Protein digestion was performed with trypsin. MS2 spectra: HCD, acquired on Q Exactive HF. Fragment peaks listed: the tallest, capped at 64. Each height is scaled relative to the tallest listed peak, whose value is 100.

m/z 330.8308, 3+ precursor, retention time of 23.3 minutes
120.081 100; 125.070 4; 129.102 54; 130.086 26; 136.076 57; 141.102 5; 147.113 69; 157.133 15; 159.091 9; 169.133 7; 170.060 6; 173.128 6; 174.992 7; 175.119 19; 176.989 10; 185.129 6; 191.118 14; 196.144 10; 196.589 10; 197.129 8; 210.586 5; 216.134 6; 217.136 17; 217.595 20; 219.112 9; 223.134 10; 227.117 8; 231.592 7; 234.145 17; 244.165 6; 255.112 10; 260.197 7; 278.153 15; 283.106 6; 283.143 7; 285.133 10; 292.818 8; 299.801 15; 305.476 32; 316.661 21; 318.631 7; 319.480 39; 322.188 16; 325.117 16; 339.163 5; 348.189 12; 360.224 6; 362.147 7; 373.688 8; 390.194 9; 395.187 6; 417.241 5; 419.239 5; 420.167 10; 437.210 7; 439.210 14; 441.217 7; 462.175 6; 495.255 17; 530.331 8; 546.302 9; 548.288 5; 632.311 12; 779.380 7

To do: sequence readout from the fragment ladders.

In neutral form, the 3+ precursor at m/z 330.8308 has a mass of 989.471 Da.

y ladder from the C-terminus, baseline water + proton = 19.018:
y1 147.113: +128.095 = K
y2 234.145: +87.032 = S
y3 348.189: +114.044 = N
y4 495.255: +147.066 = F
y5 632.311: +137.056 = H
y6 779.380: +147.069 = F
From the last y ion to the whole peptide (MH+): 211.10 = perhaps N + P (order unknown)

Partial sequence: [211.10]FHFNSK.

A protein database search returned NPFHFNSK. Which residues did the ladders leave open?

211.10: NP, 211.096 by calculation
Peptide mass: 989.472 Da (calculated).

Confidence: very strong
Explained peaks: {"F immonium": 120.081, "y1-H2O": 129.102, "y1-NH3": 130.086, "y1": 147.113, "y2-H2O": 216.134, "y2": 234.145, "y7+++": 292.818, "y5++": 316.661, "y3": 348.189, "y6++": 390.194, "y4": 495.255, "y5": 632.311, "y6": 779.380}